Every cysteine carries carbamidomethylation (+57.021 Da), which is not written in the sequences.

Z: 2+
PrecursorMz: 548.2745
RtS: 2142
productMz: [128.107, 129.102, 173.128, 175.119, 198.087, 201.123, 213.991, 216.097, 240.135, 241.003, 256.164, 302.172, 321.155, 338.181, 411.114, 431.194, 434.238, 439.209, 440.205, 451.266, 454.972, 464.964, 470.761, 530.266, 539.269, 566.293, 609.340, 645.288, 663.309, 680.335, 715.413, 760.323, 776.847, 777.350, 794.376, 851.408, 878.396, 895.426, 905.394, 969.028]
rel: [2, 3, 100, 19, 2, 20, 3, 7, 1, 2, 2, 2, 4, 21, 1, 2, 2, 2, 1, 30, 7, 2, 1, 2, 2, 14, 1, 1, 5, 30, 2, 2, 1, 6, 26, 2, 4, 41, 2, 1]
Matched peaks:
| m/z | ion |
|---|---|
| 173.13 | a2+ |
| 175.12 | y1+ |
| 198.09 | int(TN-H2O) |
| 201.12 | b2+ |
| 216.10 | int(TN) |
| 302.17 | b3+ |
| 321.16 | y2-NH3+ |
| 338.18 | y2+ |
| 434.24 | y3-NH3+ |
| 439.21 | y7-H2O++ |
| 451.27 | y3+ |
| 539.27 | precursor-H2O++ |
| 566.29 | y4+ |
| 645.29 | b6+ |
| 663.31 | y5-NH3+ |
| 680.34 | y5+ |
| 777.35 | y6-NH3+ |
| 794.38 | y6+ |
| 878.40 | y7-NH3+ |
| 895.43 | y7+ |
Peptide: SLTNNDLYR, high, 99%
Modified residues: none; Explained intensity: 89%; Stretches of unproven order: S1-L2

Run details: Species sampled: Homo sapiens. Fragmented by HCD.